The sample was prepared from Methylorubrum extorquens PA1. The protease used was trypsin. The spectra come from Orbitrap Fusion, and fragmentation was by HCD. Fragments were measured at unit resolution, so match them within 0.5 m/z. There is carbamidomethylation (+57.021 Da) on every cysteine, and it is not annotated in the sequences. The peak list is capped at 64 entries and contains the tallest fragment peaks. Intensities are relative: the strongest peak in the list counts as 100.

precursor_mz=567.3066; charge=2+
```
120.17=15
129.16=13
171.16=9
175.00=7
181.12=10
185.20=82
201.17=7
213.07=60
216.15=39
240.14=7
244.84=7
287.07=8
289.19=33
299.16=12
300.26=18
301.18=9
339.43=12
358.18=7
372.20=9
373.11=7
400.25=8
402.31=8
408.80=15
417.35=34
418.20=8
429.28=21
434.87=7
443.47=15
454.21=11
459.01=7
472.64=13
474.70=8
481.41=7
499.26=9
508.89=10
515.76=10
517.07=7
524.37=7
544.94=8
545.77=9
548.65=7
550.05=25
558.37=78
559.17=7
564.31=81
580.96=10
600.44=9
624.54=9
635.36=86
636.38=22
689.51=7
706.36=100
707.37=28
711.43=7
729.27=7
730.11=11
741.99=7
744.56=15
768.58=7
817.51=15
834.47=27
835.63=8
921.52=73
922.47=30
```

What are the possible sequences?
  VLSQAAFQGGR: 99%

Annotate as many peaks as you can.
706.36: y7
635.36: y6
185.20: a2
564.31: y5
558.37: parent-H2O^2
921.52: y9
213.07: b2
417.35: y4
289.19: y3
922.47: y9 isotope
707.37: y7 isotope
834.47: y8
636.38: y6 isotope
300.26: b3
817.51: a8 or y8-NH3
120.17: Imm-F
499.26: b5
418.20: y4 isotope
400.25: a4 or y4-NH3
835.63: y8 isotope
481.41: b5-H2O